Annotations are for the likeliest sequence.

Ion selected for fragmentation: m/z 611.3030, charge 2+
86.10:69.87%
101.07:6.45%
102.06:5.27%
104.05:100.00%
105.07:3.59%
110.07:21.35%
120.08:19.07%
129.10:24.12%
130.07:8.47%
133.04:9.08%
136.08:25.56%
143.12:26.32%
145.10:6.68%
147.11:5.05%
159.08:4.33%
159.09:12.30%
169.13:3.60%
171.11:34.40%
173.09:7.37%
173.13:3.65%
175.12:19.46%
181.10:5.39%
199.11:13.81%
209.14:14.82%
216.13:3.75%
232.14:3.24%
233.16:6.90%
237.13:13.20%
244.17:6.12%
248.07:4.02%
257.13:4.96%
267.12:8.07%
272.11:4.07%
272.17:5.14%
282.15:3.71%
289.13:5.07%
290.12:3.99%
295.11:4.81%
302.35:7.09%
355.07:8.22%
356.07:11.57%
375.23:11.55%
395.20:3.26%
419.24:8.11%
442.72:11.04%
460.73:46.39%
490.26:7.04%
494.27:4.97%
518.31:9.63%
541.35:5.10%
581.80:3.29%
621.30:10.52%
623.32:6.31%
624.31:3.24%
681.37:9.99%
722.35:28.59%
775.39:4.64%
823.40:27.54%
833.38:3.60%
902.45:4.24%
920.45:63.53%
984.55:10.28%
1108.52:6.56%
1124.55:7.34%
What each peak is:
imm M: 104.05
imm L/I: 86.10
y8: 920.45
y8(2+): 460.73
b2: 171.11
y6: 722.35
y7: 823.40
a2: 143.12
y1: 175.12
internal-PT: 199.11
y3: 375.23
y5: 621.30
y4: 490.26
y10: 1108.52
internal-PT-18: 181.10
ID: LGMPTTMDSIR, probability 99%
Modified residues: none
Theoretical neutral mass: 1220.5893 Da
Intensity explained: 55%
Backbone bonds with an ion: 9 of 10
Precursor neutral mass: 1220.591 Da

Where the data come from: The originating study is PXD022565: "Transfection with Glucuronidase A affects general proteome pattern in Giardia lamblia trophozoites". The sample is from Giardia duodenalis assemblage B. Sample conditions: strain: WBC6; material: trophozoites; genotype: wild type (untransfected); medium: modified TYI-S-33. For digestion, trypsin was used. Acquisition details: instrument Q Exactive HF, fragmentation HCD.